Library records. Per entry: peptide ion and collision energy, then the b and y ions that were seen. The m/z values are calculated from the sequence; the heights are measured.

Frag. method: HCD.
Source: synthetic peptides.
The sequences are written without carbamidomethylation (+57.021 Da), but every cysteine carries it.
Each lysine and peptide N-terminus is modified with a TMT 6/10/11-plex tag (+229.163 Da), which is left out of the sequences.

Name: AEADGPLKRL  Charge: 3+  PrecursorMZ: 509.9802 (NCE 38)
301.207; 3 "b(1)"
428.303; 1 "y(5)²⁺"
430.250; 7 "b(2)"
456.813; 100 "y(6)²⁺"
501.287; 5 "b(3)"
549.845; 3 "y(8)²⁺"
614.367; 2 "y(9)²⁺"
616.314; 46 "b(4)"
620.869; 4 "b(8)²⁺"
673.335; 9 "b(5)"

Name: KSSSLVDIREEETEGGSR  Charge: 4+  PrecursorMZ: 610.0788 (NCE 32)
175.119; 2 "y(1)"
376.194; 3 "y(4)"
424.766; 1 "b(4)²⁺"
481.308; 3 "b(5)²⁺"
482.301; 1 "b(9)³⁺"
530.842; 2 "b(6)²⁺"
568.330; 1 "b(11)³⁺"
588.355; 100 "b(7)²⁺"
606.284; 2 "y(6)"
611.344; 5 "b(12)³⁺"
631.802; 100 "y(11)²⁺"
688.040; 3 "b(14)³⁺"
726.055; 2 "b(16)³⁺"
735.327; 1 "y(7)"
755.065; 2 "b(17)³⁺"
993.412; 1 "y(9)"

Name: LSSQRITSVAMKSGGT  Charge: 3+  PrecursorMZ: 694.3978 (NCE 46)
120.066; 18 "y(1)"
177.087; 6 "y(2)"
343.254; 100 "b(1)"
401.243; 32 "b(5)²⁺"
430.286; 95 "b(2)"
508.309; 8 "b(7)²⁺"
517.318; 69 "b(3)"
551.825; 23 "b(8)²⁺"
601.359; 46 "b(9)²⁺"
636.877; 41 "b(10)²⁺"
645.377; 53 "b(4)"
678.398; 30 "y(5)"
702.398; 8 "b(11)²⁺"
801.478; 13 "b(5)"
809.439; 25 "y(6)"
880.476; 32 "y(7)"
979.544; 8 "y(8)"
1015.610; 5 "b(7)"
1066.576; 10 "y(9)"
1403.788; 9 "b(11)"

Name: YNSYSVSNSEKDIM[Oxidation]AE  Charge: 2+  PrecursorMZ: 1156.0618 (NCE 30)
366.133; 3 "y(3)"
393.234; 26 "b(1)"
507.276; 18 "b(2)"
594.308; 17 "b(3)"
757.372; 18 "b(4)"
844.404; 16 "b(5)"
859.443; 15 "b(11)²⁺"
916.957; 100 "b(12)²⁺"
943.472; 14 "b(6)"
951.502; 6 "y(6)"
973.499; 40 "b(13)²⁺"
1030.504; 6 "b(7)"
1047.017; 20 "b(14)²⁺"
1080.544; 2 "y(7)"
1082.535; 11 "b(15)²⁺"
1144.547; 5 "b(8)"
1167.576; 3 "y(8)"
1231.579; 2 "b(9)"
1281.619; 2 "y(9)"
1360.622; 3 "b(10)"
1368.651; 4 "y(10)"

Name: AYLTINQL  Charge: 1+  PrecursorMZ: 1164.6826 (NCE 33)
301.207; 40 "b(1)"
374.203; 3 "y(3)"
464.271; 83 "b(2)"
577.355; 91 "b(3)"
678.402; 100 "b(4)"
791.486; 32 "b(5)"
905.529; 28 "b(6)"
1033.588; 22 "b(7)"

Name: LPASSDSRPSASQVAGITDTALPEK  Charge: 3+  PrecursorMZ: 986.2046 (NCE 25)
343.254; 50 "b(1)"
602.371; 50 "y(3)"
800.435; 50 "b(6)"
1035.537; 50 "b(19)²⁺"
1079.089; 100 "y(19)²⁺"
1178.121; 50 "b(22)²⁺"
1307.680; 100 "y(24)²⁺"

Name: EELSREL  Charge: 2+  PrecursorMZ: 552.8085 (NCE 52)
132.102; 15 "y(1)"
261.145; 1 "y(2)"
359.213; 57 "b(1)"
417.246; 4 "y(3)"
422.740; 3 "b(5)²⁺"
487.261; 7 "b(6)²⁺"
488.255; 100 "b(2)"
504.278; 14 "y(4)"
601.339; 21 "b(3)"
617.362; 4 "y(5)"
688.371; 9 "b(4)"
746.404; 2 "y(6)"

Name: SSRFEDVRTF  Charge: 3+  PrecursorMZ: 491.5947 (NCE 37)
166.086; 17 "y(1)"
267.134; 8 "y(2)"
280.671; 10 "b(3)²⁺"
317.202; 7 "b(1)"
354.206; 2 "b(4)²⁺"
404.234; 8 "b(2)"
418.727; 12 "b(5)²⁺"
423.235; 8 "y(3)"
476.240; 100 "b(6)²⁺"
522.303; 64 "y(4)"
525.775; 12 "b(7)²⁺"
535.275; 3 "y(8)²⁺"
637.330; 18 "y(5)"
766.373; 13 "y(6)"
913.441; 9 "y(7)"
951.473; 2 "b(6)"

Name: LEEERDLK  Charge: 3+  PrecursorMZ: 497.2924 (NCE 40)
343.254; 32 "b(1)"
376.276; 88 "y(1)"
380.748; 44 "y(4)²⁺"
443.745; 15 "b(5)²⁺"
445.269; 100 "y(5)²⁺"
472.297; 72 "b(2)"
489.360; 69 "y(2)"
501.259; 42 "b(6)²⁺"
509.790; 25 "y(6)²⁺"
557.801; 6 "b(7)²⁺"
574.311; 19 "y(7)²⁺"
601.339; 88 "b(3)"
604.387; 57 "y(3)"
730.382; 29 "b(4)"

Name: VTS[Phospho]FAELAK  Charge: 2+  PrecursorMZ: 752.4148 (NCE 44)
329.239; 100 "b(1)"
376.276; 99 "y(1)"
430.286; 31 "b(2)"
447.313; 63 "y(2)"
560.397; 47 "y(3)"
689.440; 23 "y(4)"
760.477; 20 "y(5)"
907.545; 9 "y(6)"

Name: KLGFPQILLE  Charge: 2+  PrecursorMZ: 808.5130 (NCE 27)
261.145; 5 "y(2)"
374.229; 2 "y(3)"
565.360; 22 "b(6)²⁺"
587.428; 2 "b(1)"
621.902; 58 "b(7)²⁺"
678.444; 100 "b(8)²⁺"
700.512; 2 "b(2)"
712.424; 6 "y(6)"
734.986; 60 "b(9)²⁺"
757.534; 1 "b(3)"
904.602; 9 "b(4)"
1129.713; 2 "b(6)"
1242.797; 2 "b(7)"

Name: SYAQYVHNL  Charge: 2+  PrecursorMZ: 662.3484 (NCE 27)
246.145; 12 "y(2)"
317.202; 3 "b(1)"
383.204; 81 "y(3)"
480.266; 3 "b(2)"
482.272; 8 "y(4)"
539.780; 100 "b(7)²⁺"
551.303; 6 "b(3)"
596.801; 86 "b(8)²⁺"
645.336; 5 "y(5)"
679.361; 31 "b(4)"
842.425; 46 "b(5)"
844.431; 4 "y(7)"
941.493; 81 "b(6)"
1078.552; 5 "b(7)"

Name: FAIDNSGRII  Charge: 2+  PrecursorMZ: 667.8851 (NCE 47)
132.102; 5 "y(1)"
245.186; 12 "y(2)"
273.174; 1 "y(5)²⁺"
377.239; 83 "b(1)"
401.287; 7 "y(3)"
448.276; 100 "b(2)"
458.309; 10 "y(4)"
545.341; 9 "y(5)"
545.796; 4 "b(8)²⁺"
561.360; 36 "b(3)"
676.387; 62 "b(4)"
774.410; 9 "y(7)"
790.430; 16 "b(5)"
877.462; 4 "b(6)"
887.495; 3 "y(8)"
934.483; 11 "b(7)"
958.532; 7 "y(9)"

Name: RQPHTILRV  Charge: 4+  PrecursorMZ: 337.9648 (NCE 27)
193.639; 5 "b(1)²⁺"
250.152; 19 "b(4)³⁺"
250.681; 3 "y(4)²⁺"
257.669; 9 "b(2)²⁺"
274.187; 12 "y(2)"
283.835; 7 "b(5)³⁺"
301.205; 3 "y(5)²⁺"
306.195; 54 "b(3)²⁺"
359.224; 2 "b(7)³⁺"
374.724; 79 "b(4)²⁺"
386.271; 4 "b(1)"
387.271; 100 "y(3)"
418.261; 1 "y(7)²⁺"
425.248; 13 "b(5)²⁺"
481.790; 2 "b(6)²⁺"
500.355; 33 "y(4)"
514.330; 3 "b(2)"
601.403; 15 "y(5)"
611.383; 4 "b(3)"